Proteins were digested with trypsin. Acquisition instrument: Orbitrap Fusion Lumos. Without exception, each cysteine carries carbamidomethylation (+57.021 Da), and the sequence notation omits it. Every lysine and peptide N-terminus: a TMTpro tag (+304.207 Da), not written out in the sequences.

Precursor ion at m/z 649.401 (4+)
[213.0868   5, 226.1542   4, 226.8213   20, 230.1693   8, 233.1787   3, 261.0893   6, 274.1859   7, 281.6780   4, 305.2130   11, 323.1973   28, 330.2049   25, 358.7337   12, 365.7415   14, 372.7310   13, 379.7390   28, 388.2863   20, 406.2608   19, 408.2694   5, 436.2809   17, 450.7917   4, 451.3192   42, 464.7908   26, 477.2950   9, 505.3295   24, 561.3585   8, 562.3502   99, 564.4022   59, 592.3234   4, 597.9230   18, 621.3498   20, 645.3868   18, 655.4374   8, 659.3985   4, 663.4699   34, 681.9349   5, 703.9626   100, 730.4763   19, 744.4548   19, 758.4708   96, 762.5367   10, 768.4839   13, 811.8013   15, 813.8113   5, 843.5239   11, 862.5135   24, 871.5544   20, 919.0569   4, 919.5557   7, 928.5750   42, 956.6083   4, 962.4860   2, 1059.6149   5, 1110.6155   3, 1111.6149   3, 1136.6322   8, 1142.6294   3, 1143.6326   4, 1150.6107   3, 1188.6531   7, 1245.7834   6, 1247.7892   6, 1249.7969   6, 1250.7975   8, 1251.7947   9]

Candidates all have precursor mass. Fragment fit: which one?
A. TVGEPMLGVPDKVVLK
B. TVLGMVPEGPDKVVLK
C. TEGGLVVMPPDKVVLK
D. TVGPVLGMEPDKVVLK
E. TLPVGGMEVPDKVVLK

It's D: TVGPVLGMEPDKVVLK. Matched b and y ions by option: 11 for A, 10 for B, 10 for C, 19 for D and 9 for E.

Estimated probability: 99%
Assignments: [(213.0868, "PD internal"), (261.0893, "ME internal"), (305.2130, "whole tag"), (406.2608, "b1"), (451.3192, "y1"), (505.3295, "b2"), (562.3502, "b3"), (564.4022, "y2"), (597.9230, "y5^2"), (645.3868, "PDK internal"), (655.4374, "y6^2"), (659.3985, "b4"), (663.4699, "y3"), (703.9626, "y7^2"), (730.4763, "a5"), (744.4548, "PDKV internal"), (758.4708, "b5"), (762.5367, "y4"), (768.4839, "y8^2"), (843.5239, "PDKVV internal"), (862.5135, "y10^2"), (871.5544, "b6"), (919.0569, "y11^2"), (919.5557, "y11^2 13C"), (928.5750, "b7"), (956.6083, "PDKVVL internal"), (1059.6149, "b8"), (1188.6531, "b9")]